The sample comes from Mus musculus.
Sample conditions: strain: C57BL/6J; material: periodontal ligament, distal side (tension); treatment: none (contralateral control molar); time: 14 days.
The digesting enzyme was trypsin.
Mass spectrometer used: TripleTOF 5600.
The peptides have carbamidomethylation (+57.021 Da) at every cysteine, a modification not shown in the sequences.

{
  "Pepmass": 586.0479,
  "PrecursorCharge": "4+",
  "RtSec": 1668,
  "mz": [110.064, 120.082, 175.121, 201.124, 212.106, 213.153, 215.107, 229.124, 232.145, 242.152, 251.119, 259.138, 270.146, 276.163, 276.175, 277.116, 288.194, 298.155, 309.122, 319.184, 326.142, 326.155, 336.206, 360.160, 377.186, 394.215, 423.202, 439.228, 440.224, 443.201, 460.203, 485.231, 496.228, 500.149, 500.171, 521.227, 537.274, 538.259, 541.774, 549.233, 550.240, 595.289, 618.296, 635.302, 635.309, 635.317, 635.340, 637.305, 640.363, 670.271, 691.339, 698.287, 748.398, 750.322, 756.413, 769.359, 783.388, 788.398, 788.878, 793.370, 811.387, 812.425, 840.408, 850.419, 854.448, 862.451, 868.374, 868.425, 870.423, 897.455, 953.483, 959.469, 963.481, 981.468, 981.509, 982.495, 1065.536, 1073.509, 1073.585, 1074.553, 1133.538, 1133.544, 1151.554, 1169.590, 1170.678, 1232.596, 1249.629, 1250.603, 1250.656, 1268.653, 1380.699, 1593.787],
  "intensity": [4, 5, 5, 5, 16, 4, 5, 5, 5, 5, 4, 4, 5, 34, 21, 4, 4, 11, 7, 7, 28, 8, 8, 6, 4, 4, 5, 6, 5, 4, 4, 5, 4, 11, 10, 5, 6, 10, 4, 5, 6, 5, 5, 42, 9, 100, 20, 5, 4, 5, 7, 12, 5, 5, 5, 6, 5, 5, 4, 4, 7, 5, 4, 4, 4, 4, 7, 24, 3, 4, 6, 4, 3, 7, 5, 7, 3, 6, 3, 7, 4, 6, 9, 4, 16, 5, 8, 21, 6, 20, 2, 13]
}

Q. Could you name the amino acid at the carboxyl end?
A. Arginine, i.e. R.

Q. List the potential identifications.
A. VVHCSDLGLTSVPNNIPFDTR, secure

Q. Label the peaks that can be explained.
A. y5+ 635.317 | y2+ 276.163 | b12-H2O+ 1250.603 | b12+ 1268.653 | b15+ 1593.787 | b6+ 698.287 | y4+ 538.259 | b11-H2O+ 1151.554 | b3+ 336.206 | b7+ 811.387 | b9+ 981.468 | y9++ 537.274 | internal-PNNI 439.228 | y1+ 175.121 | y4-NH3+ 521.227 | y5-NH3+ 618.296 | immonium F 120.082 | y6+ 748.398 | a7+ 783.388 | b15-H2O++ 788.398 | b4+ 496.228 | b10++ 541.774 | b7-H2O+ 793.370 | y2-NH3+ 259.138 | b15-NH3++ 788.878 | y7+ 862.451 | y8-NH3+ 959.469 | b9-H2O+ 963.481

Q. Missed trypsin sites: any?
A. None were missed.

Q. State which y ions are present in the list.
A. y1, y2, y4, y5, y6, y7 and y9.

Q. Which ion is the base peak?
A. m/z 635.317 = y5+; the last 5 residues (PFDTR), charge 1+.

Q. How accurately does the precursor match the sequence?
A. Calculation gives m/z 586.0456, hence an error of +4.0 ppm.